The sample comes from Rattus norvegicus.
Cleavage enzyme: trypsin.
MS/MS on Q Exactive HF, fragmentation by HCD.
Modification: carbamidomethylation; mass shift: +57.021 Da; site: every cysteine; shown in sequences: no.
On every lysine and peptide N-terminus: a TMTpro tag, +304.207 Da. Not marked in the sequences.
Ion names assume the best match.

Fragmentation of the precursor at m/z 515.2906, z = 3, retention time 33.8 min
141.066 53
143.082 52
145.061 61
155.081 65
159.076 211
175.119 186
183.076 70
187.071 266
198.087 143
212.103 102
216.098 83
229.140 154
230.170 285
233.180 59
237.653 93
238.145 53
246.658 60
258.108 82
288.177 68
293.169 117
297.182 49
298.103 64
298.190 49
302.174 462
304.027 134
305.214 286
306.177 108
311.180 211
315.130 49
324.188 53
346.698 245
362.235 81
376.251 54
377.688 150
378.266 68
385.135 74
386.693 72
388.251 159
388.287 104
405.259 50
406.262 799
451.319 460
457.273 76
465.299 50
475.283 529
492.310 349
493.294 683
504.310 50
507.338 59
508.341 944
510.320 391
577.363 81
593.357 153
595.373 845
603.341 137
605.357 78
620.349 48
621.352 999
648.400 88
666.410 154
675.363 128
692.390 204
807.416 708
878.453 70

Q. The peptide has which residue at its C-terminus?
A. K, lysine.

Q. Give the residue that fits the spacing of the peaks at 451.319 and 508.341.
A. The gap equals 57.022 and corresponds to glycine (G), which has a residue mass of 57.021.

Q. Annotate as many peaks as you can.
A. y_1 at 451.319 | y_2 at 508.341 | y_3 at 595.373 | y_3 2+ at 298.190 | y_4 at 666.410 | b_1 at 406.262 | b_2 at 493.294 | b_3 at 621.352 | b_4 at 692.390 | b_5 at 807.416 | b_6 at 878.453 | y_3-H2O at 577.363 | y_4-H2O at 648.400 | b_2-H2O at 475.283 | b_3-H2O at 603.341 | b_4-NH3 at 675.363 | a_1 at 378.266 | a_2 at 465.299 | a_3 at 593.357 | int(AS-H2O) at 141.066 | int(AA) at 143.082 | int(SG) at 145.061 | int(AS) at 159.076 | int(AD) at 187.071 | int(SQ-H2O) at 198.087 | int(SQ) at 216.098 | int(ADA) at 258.108 | int(QAD) at 315.130 | tag ion at 305.214

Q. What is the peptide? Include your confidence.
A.
* TSQADAASGK (0.99)

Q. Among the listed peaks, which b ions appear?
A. b1, b2, b3, b4, b5 and b6.